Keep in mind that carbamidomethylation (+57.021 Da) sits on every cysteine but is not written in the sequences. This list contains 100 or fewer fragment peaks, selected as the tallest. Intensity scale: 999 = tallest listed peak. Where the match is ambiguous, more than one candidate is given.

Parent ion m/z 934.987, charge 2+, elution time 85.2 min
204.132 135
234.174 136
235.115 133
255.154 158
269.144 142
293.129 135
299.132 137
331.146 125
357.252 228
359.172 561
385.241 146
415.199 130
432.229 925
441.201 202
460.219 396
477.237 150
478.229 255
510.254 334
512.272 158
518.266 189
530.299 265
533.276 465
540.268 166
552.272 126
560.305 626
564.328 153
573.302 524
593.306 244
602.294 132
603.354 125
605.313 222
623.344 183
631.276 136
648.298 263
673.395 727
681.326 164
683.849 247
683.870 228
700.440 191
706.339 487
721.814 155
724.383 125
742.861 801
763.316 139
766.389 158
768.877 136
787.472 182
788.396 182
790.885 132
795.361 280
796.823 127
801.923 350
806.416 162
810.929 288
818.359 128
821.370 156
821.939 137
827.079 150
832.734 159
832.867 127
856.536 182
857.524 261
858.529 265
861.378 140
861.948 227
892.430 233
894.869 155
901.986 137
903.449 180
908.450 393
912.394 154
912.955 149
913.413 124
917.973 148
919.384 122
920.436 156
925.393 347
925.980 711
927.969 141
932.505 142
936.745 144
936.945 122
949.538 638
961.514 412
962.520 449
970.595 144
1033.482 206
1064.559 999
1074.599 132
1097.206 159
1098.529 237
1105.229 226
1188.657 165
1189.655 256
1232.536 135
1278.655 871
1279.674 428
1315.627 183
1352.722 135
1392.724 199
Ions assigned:
ion	m/z
y2	204.13
y4	432.23
y5	533.28
y9	961.51
y10	1074.60
y11	1188.66
b4	518.27
b5	681.33
b6	795.36
b7	908.45
y4-NH3	415.20
precursor-H2O++	925.98
y9 iso1	962.52
Peptide: FIEQYNLPFLATPMGK
Assignment confidence: probable
Modifications: none
Molecular formula: C89H133N19O23S
Theoretical neutral mass: 1867.9542 Da
Share of listed intensity explained: 18%
Neutral mass: 1867.959 Da

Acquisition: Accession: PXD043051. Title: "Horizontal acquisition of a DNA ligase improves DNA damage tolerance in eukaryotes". The sample derives from Adineta vaga. Bdelloid rotifer Adineta vaga was exposed to X-ray radiation and its soluble proteome was compared with non-irradiated animals at several times after irradiation. The aim was to find proteins induced by ionizing radiation, such as a horizontally acquired DNA ligase. The sample: material: whole animal soluble protein extract. Protein digestion was performed with trypsin. What were the spectra measured on? timsTOF Pro.